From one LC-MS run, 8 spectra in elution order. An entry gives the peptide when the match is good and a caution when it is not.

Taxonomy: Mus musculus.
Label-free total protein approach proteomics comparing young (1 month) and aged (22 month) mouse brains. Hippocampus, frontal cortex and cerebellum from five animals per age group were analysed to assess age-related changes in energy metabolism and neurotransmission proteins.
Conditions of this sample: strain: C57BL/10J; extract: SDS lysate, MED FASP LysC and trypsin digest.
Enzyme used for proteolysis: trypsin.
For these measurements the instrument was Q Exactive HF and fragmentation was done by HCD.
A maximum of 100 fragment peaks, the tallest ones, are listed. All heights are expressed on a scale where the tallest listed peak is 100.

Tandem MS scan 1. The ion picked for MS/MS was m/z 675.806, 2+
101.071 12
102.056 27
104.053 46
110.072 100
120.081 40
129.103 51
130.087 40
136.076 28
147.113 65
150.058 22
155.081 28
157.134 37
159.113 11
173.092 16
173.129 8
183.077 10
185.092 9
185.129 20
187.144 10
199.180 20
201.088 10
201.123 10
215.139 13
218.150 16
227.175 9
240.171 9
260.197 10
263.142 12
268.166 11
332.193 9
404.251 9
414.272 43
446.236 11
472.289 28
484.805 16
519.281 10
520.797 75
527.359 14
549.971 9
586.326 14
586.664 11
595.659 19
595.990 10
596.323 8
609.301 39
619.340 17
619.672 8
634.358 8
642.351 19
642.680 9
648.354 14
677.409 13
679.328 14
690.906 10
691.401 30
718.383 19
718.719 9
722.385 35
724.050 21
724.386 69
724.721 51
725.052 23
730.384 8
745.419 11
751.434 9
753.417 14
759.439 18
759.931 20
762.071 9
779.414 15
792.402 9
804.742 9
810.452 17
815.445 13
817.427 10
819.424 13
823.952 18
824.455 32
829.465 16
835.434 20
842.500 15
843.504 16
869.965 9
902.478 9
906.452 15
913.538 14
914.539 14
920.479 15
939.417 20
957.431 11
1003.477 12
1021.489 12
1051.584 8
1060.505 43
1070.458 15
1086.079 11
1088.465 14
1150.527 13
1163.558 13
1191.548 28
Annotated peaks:
104.053	imm. M
102.056	a1+
150.058	y1+
939.417	b8-H2O+
173.092	a2+
1070.458	b9-H2O+
906.452	y7+
679.328	y5+
1088.465	b9+
1150.527	y9+
263.142	y2+
1021.489	y8+
1003.477	y8-H2O+
957.431	b8+
183.077	b2-H2O+
201.088	b2+
792.402	y6+
Possible identities: {"EAEDNIREMLM": "90%"}
PTMs: none | Molecular formula: C54H91N15O21S2 | Calculated monoisotopic mass: 1349.5955 Da | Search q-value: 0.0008

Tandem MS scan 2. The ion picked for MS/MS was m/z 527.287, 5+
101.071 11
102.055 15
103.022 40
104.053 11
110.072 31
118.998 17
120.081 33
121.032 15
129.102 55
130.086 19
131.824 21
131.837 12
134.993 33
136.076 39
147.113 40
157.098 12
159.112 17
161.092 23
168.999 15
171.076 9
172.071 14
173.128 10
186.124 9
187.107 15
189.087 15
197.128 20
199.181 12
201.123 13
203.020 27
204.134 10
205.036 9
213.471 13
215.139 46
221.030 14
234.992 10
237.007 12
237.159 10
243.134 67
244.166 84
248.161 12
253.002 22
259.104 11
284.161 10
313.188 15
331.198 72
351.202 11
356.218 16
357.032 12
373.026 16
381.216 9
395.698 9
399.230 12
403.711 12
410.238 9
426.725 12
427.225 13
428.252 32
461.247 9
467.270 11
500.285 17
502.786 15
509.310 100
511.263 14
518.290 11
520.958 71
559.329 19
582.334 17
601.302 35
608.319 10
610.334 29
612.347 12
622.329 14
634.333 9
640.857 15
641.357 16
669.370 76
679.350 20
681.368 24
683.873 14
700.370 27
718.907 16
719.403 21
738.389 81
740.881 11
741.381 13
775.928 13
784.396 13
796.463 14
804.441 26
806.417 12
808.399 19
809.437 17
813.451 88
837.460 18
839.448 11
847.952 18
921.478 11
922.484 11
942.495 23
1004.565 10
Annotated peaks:
738.389	b8+
669.370	y12++
129.102	y1-H2O+
147.113	y1+
136.076	imm. Y
110.072	imm. H
610.334	b6+
804.441	y15++
681.368	b7+
719.403	y13++ isotope
130.086	y1-NH3+
559.329	y10++
837.460	b9+
847.952	y16++
582.334	a6+
718.907	y13++
641.357	y11++ isotope
640.857	y11++
502.786	y9++
796.463	y7+
511.263	b5+
775.928	y14++
806.417	b17-NH3++
612.347	y5+
248.161	y2+
922.484	b10-NH3+ isotope
259.104	internal SGN
101.071	imm. Q
839.448	y16-NH3++
467.270	y8++
921.478	b10-NH3+
1004.565	y9+
461.247	b10-NH3++
Possible identities: {"D(-18.01)GRISVAGVTSGNVGYLAHAIHQVTK": "65%", "DGRIS(-18.01)VAGVTSGNVGYLAHAIHQVTK": "20%"}
Too few site-determining ions to place the modification firmly.

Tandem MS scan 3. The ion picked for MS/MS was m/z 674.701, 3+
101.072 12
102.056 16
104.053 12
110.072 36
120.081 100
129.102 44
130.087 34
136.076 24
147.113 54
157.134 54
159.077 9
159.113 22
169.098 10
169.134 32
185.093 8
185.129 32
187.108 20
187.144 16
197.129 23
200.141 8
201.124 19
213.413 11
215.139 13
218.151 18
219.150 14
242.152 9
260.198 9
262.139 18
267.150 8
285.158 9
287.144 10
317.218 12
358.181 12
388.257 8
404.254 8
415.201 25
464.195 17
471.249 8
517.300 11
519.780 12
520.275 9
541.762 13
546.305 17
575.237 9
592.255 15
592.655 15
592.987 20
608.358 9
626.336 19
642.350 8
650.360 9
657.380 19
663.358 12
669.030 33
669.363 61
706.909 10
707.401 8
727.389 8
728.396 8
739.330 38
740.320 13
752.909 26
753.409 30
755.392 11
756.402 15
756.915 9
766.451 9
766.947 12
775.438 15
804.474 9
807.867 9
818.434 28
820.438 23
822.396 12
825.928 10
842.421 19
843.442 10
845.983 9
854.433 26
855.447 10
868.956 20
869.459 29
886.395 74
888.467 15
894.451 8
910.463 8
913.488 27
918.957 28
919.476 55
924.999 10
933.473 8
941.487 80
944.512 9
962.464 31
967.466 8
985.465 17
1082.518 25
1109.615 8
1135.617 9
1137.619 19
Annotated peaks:
120.081	imm. F
669.363	p-NH3+++ isotope
919.476	y17++
147.113	y1+
157.134	a2+
129.102	y1-H2O+
130.087	y1-NH3+
669.030	p-NH3+++
185.129	b2+
753.409	y14++ isotope
869.459	y16++ isotope
818.434	y15++
752.909	y14++
159.113	y3++
868.956	y16++
201.124	y2-NH3+
218.151	y2+
101.072	imm. Q
104.053	imm. M
317.218	y3+
944.512	y9+
910.463	y17-H2O++
894.451	b17-NH3++
404.254	y4+
200.141	y2-H2O+
642.350	y12-NH3++
Possible identities: {"ALTTMGFRLSPQTVN(+0.98)SVAK": "75%", "ALTTMGFRLSPQ(+0.98)TVNSVAK": "10%"}
Too few site-determining ions to place the modification firmly.

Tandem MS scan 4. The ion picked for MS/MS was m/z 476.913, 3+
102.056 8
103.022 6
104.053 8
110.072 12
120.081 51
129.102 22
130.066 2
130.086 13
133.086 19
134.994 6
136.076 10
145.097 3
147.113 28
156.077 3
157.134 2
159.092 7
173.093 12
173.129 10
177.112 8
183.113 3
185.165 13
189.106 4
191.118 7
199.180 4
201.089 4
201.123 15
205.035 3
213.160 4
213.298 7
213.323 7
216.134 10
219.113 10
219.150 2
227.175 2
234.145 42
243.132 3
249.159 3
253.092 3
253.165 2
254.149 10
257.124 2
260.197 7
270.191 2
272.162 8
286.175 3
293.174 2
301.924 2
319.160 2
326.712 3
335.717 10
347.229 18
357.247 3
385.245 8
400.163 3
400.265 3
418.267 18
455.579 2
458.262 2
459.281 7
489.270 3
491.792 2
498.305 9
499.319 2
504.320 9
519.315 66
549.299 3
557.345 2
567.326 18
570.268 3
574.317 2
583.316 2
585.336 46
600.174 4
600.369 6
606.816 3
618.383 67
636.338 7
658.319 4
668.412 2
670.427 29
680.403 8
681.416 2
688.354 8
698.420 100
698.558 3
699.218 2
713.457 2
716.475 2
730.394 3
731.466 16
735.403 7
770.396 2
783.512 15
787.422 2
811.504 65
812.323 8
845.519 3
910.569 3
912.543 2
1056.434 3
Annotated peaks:
120.081	imm. F
147.113	y1+
129.102	y1-H2O+
130.086	y1-NH3+
110.072	imm. H
504.320	y4+
102.056	imm. E
812.323	b7+
260.197	y2+
600.369	y5-NH3+
189.106	a2+
658.319	y11++
549.299	y9++
845.519	y7+
606.816	y10++
491.792	y8++
716.475	y6+
Possible identities: {"LCN(+0.98)DHEVLPFIK": "90%"}
PTMs: deamidation on N3 | Molecular formula: C65H101N15O19S | Calculated monoisotopic mass: 1427.7119 Da | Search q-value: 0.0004

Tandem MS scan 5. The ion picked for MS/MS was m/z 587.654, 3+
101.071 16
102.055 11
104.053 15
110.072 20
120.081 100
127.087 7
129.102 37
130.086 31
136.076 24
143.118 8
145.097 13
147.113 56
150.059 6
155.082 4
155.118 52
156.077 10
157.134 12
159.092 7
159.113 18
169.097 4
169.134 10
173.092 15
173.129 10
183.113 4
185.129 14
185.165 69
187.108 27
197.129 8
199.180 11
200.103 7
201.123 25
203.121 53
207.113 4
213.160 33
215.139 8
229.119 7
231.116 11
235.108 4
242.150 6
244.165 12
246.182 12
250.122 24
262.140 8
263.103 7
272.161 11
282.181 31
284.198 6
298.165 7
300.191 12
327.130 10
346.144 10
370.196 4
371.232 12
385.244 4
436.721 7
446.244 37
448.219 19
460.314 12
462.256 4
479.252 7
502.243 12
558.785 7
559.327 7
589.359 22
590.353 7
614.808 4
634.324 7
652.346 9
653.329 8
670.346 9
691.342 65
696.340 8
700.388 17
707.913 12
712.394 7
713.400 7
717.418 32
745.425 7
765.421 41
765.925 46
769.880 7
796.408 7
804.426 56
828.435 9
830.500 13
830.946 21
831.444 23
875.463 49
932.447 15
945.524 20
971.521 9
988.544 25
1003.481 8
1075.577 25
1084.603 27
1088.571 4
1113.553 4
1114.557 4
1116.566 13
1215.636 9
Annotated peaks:
147.113	y1+
203.121	a2+
765.925	y14++ isotope
765.421	y14++
446.244	y4+
129.102	y1-H2O+
282.181	internal SVL-H2O
130.086	y1-NH3+
250.122	y2+
831.444	y15++ isotope
830.946	y15++
104.053	imm. M
300.191	internal SVL
707.913	y13++
231.116	b2+
102.055	imm. E
346.144	b3+
559.327	y5+
745.425	y7+
Possible identities: {"VMDLEARTVSVLPVCK selected as M+1": "99%"}
PTMs: none | Molecular formula: C76H134N20O23S2 | Calculated monoisotopic mass: 1758.9372 Da | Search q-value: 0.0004

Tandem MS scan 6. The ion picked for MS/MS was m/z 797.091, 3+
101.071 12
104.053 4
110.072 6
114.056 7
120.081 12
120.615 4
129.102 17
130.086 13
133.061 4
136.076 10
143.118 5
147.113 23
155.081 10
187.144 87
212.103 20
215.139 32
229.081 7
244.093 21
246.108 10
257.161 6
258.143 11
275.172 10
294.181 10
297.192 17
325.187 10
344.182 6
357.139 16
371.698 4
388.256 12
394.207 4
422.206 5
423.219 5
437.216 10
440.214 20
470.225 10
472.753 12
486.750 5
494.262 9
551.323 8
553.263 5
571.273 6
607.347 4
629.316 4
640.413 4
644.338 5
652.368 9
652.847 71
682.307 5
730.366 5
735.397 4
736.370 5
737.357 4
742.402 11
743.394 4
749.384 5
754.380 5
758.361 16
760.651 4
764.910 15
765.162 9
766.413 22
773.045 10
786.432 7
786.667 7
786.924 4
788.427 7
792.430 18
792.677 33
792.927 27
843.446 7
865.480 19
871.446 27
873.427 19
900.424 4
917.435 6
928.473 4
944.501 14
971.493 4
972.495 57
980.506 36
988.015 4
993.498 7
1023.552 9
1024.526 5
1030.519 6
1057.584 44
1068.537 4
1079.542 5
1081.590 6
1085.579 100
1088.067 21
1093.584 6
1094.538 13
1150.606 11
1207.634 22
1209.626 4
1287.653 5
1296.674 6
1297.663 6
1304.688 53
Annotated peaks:
1085.579	b10+
187.144	a2+
652.847	y12++
972.495	b9+
1304.688	y12+
1057.584	a10+
980.506	y8+
215.139	b2+
147.113	y1+
1207.634	y11+
766.413	y6+
1088.067	y20++
440.214	internal PGGID
212.103	internal PGG
873.427	b8+
865.480	y7+
129.102	y1-H2O+
944.501	a9+
130.086	y1-NH3+
101.071	imm. Q
388.256	y3+
1150.606	y10+
258.143	y2-NH3+
325.187	internal IPGG
437.216	b8++
136.076	imm. Y
275.172	y2+
155.081	internal PG
1023.552	y19++
652.368	y5+
551.323	y4+
257.161	y2-H2O+
344.182	b3+
1093.584	y9+
1296.674	b13+
486.750	b9++
644.338	y12-NH3++
754.380	b15-NH3++
1287.653	y12-NH3+
749.384	y6-NH3+
104.053	imm. M
371.698	b7++
Possible identities: {"TIEANGRMVIPGGIDVNTYLQK": "99%"}
PTMs: none | Molecular formula: C104H173N29O33S | Calculated monoisotopic mass: 2388.2471 Da | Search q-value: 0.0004

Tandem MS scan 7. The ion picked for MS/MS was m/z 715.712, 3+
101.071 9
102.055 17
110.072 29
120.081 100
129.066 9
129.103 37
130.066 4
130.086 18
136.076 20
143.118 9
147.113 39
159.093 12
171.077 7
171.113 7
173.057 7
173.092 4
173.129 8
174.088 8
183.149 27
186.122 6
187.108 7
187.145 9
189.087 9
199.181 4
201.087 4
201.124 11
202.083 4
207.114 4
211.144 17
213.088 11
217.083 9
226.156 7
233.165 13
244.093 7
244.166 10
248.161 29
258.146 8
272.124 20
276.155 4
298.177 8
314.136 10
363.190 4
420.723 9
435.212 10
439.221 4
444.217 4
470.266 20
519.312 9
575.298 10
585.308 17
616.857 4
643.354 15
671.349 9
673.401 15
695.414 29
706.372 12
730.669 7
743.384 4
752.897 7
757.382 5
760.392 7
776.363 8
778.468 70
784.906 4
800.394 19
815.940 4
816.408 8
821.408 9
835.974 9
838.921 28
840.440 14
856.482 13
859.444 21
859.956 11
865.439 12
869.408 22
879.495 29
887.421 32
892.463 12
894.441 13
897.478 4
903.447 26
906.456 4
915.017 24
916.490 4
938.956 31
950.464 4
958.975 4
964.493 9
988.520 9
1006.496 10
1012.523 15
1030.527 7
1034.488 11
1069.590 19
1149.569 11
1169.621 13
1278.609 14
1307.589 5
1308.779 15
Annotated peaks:
147.113	y1+
129.103	y1-H2O+
695.414	y6+
859.444	y16++
136.076	imm. Y
470.266	y4+
1069.590	y10+
130.086	y1-NH3+
102.055	imm. E
643.354	y18+++
314.136	b3+
217.083	b2+
189.087	a2+
258.146	y2-H2O+
187.108	y3++
130.066	y2-NH3++
276.155	y2+
815.940	y15++
Possible identities: {"TDPLSLEGYVSSSLPKPPEK selected as M+1": "99%"}
PTMs: none | Molecular formula: C96H154N22O33 | Calculated monoisotopic mass: 2143.1049 Da | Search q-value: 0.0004

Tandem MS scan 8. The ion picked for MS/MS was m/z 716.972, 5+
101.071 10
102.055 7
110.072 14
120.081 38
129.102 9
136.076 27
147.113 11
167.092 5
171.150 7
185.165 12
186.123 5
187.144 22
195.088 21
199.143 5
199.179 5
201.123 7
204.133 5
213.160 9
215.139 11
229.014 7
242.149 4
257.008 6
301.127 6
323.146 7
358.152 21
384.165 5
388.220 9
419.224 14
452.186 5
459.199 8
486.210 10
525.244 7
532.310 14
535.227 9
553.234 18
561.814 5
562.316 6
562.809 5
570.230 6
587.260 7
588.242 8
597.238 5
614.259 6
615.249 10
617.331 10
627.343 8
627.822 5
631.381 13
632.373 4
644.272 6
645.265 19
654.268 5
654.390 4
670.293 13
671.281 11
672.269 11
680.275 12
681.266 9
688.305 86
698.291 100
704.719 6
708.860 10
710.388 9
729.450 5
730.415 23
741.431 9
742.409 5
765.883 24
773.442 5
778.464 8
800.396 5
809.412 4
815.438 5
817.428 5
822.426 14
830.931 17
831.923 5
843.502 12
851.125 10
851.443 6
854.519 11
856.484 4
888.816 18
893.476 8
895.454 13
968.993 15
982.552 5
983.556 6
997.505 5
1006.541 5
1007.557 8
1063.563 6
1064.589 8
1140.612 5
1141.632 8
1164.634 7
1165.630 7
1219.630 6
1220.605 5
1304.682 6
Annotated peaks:
120.081	imm. F
136.076	imm. Y
765.883	b14++
187.144	a2+
830.931	y16++
968.993	y18++
532.310	y5+
110.072	imm. H
419.224	y4+
822.426	b15++
895.454	y17++
631.381	y6+
147.113	y1+
215.139	b2+
708.860	b13++
101.071	imm. Q
388.220	internal SAKT
129.102	y1-H2O+
102.055	imm. E
186.123	y2-H2O+
562.809	b11++
204.133	y2+
242.149	b5-H2O++
Possible identities: {"TISAKTHNSALEYNIFEGMECRGSPLVVISQGK selected as M+1": "90%"}
PTMs: none | Molecular formula: C155H251N43O50S2 | Calculated monoisotopic mass: 3578.7861 Da | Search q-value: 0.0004